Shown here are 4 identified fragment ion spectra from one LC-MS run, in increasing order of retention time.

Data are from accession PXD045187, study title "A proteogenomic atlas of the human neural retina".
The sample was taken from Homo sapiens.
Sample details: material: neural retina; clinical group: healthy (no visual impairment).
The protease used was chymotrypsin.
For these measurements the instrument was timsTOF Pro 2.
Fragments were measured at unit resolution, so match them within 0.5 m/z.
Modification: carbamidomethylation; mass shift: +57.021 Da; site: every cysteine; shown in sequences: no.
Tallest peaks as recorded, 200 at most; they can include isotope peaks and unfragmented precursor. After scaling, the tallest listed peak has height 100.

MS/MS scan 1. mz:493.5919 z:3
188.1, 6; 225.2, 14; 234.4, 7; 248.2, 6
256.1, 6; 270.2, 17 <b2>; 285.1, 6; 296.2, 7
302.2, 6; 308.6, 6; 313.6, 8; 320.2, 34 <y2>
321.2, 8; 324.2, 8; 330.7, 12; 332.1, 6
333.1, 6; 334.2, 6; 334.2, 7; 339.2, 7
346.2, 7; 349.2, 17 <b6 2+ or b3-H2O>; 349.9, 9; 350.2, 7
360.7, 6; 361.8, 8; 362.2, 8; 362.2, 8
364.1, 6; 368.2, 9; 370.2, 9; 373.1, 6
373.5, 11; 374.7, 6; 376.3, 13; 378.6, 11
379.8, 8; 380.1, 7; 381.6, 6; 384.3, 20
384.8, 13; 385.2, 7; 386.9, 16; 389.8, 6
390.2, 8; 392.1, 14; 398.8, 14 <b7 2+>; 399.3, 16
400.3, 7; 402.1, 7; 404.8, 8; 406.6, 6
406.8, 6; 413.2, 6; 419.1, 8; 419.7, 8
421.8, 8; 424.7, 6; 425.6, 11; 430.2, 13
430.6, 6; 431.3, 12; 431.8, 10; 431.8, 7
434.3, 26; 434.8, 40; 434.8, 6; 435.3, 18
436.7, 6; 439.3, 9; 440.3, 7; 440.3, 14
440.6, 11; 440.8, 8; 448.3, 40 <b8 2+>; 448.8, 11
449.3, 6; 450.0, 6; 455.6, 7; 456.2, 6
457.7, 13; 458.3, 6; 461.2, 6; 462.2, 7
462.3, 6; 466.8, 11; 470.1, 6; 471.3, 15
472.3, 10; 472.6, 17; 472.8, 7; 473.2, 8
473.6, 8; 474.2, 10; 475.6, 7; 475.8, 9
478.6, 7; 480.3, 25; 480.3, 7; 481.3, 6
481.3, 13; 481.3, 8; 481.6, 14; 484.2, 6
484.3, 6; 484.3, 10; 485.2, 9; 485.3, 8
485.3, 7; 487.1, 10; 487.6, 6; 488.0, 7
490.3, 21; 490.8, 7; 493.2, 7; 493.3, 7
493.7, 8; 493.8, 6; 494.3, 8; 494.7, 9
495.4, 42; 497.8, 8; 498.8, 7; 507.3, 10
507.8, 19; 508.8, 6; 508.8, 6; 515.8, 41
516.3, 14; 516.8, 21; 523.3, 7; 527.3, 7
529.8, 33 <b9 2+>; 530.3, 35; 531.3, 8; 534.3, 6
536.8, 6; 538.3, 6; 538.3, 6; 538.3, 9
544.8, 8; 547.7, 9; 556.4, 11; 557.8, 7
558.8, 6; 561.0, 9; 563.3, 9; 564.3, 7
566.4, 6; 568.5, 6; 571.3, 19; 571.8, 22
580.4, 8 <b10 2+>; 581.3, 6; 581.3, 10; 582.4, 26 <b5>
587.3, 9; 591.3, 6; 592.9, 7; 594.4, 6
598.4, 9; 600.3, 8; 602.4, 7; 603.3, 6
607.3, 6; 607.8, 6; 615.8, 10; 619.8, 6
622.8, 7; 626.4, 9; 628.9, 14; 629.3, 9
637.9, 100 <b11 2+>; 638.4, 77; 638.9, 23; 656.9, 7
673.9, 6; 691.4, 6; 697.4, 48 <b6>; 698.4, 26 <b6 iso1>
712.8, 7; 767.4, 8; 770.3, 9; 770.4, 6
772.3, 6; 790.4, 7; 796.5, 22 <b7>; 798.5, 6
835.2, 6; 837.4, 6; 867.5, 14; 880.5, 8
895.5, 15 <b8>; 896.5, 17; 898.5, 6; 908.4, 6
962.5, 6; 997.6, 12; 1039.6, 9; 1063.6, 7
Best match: RIPKSDVVYTDW [99%]
Intensity explained: 18%
Bonds covered: 8 of 11

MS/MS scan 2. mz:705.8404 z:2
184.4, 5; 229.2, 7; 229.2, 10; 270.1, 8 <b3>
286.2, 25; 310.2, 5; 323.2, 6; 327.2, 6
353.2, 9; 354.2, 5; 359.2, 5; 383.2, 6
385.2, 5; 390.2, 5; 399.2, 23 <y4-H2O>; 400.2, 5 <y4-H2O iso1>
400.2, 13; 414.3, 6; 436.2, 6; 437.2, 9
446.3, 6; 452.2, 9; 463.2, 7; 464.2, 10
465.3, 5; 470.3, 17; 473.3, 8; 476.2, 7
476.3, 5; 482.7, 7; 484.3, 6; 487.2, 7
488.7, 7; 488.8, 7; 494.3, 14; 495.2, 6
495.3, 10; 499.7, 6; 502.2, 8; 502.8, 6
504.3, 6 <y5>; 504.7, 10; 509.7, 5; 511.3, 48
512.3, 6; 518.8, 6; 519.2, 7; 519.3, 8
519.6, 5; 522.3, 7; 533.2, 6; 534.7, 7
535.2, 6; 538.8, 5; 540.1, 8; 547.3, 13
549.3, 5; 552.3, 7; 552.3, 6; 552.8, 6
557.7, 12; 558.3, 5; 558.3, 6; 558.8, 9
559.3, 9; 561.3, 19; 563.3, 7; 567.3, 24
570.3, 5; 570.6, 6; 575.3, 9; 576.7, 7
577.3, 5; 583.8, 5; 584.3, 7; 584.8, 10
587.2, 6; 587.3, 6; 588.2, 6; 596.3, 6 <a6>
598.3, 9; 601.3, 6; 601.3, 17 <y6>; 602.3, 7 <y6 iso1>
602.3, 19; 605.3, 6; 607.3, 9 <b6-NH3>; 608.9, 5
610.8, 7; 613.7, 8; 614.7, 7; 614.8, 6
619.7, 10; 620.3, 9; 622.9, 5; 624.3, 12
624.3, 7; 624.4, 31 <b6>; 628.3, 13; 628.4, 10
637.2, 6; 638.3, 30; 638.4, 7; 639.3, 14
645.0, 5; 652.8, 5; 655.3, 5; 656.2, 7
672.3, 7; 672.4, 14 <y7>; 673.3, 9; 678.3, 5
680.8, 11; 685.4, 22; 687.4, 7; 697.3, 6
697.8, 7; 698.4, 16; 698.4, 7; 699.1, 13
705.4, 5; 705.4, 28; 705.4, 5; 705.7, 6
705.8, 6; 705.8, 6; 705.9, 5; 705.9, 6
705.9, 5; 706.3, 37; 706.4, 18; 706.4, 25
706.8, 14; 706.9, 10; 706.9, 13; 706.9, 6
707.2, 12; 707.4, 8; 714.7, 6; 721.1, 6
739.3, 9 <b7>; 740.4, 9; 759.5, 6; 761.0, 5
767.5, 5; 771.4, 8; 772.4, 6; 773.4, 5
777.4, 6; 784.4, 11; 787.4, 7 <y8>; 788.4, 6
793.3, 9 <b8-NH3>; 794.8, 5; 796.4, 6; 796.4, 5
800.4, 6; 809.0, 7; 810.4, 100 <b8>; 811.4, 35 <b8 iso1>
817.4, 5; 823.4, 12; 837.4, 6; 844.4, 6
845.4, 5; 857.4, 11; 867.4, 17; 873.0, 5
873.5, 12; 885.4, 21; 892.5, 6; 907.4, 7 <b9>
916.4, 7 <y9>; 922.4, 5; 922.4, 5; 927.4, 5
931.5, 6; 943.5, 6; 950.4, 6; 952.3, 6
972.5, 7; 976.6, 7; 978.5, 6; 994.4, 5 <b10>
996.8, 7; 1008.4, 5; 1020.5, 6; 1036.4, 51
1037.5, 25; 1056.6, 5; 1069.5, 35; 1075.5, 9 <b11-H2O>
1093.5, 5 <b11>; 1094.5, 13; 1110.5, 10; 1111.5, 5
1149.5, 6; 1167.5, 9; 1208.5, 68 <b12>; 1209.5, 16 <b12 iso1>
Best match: ATPPQEDAPSVDIA [99%]
Intensity explained: 20%
Bonds covered: 9 of 13

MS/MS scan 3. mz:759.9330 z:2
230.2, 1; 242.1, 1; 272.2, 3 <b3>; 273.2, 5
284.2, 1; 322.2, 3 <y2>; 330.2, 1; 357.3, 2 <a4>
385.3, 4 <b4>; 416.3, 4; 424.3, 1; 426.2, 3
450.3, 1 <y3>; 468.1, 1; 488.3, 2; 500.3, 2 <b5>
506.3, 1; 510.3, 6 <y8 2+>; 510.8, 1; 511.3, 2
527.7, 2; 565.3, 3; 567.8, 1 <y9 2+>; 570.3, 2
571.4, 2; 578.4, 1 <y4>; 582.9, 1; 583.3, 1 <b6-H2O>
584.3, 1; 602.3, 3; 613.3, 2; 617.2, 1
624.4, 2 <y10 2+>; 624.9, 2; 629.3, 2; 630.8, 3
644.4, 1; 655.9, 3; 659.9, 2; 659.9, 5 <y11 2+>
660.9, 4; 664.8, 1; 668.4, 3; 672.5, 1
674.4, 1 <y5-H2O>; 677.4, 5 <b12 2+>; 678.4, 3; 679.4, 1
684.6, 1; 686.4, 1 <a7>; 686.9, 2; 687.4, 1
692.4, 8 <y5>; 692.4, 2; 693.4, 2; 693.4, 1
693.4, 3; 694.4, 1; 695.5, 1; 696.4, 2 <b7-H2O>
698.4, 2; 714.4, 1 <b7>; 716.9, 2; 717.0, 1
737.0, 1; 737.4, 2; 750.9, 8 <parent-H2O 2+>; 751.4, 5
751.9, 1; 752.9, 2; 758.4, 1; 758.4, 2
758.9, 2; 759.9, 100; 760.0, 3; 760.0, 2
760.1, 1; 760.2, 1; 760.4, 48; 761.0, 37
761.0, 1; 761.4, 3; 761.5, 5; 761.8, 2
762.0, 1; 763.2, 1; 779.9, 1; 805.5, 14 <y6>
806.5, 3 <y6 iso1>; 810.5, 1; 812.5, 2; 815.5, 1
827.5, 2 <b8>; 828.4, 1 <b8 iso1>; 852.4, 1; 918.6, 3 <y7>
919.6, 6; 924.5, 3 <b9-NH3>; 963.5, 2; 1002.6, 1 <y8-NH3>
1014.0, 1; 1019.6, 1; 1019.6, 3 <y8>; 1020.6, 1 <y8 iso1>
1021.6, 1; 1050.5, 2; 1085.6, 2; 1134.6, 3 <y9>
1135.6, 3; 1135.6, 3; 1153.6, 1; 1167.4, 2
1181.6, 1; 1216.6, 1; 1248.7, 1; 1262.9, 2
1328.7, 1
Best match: SIAIDTIINQKRF [99%]
Intensity explained: 21%
Bonds covered: 11 of 12

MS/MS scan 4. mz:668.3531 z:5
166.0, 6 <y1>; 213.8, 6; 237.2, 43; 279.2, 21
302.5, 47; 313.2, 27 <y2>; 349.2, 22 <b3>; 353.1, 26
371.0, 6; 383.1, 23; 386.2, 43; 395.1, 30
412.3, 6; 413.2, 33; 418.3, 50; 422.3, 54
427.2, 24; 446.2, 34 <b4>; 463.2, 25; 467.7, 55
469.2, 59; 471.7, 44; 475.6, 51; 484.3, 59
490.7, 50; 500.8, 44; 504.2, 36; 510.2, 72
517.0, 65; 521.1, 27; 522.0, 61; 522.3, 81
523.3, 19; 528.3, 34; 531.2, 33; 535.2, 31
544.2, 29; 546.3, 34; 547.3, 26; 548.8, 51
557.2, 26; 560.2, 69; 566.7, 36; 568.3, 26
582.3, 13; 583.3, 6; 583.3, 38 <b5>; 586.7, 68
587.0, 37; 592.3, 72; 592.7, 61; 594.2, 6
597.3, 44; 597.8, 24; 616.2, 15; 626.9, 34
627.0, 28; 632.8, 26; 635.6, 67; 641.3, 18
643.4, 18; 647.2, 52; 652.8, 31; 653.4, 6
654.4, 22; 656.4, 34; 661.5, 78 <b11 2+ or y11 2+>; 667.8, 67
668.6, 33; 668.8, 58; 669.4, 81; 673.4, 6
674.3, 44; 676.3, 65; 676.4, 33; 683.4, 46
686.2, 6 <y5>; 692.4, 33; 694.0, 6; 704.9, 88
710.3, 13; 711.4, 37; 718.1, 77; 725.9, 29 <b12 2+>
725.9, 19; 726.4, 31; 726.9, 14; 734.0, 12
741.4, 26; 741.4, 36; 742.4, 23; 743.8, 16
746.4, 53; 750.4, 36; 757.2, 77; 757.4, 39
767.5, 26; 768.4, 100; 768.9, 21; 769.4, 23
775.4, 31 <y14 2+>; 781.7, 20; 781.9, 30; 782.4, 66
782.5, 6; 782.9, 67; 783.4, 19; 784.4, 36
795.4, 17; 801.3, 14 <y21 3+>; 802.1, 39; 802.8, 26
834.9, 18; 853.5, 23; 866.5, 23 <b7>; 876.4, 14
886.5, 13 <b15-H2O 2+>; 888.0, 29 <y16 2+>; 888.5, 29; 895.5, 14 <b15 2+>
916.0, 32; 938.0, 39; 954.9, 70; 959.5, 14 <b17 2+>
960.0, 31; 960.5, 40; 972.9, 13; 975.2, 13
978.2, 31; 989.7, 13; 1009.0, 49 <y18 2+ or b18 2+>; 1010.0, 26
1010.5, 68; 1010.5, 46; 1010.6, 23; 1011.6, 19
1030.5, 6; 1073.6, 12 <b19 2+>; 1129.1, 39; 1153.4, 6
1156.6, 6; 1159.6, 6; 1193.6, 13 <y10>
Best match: KGYPHWPARIDELPEGAVKPPANKYPIFF [99%]
Intensity explained: 9%
Bonds covered: 13 of 28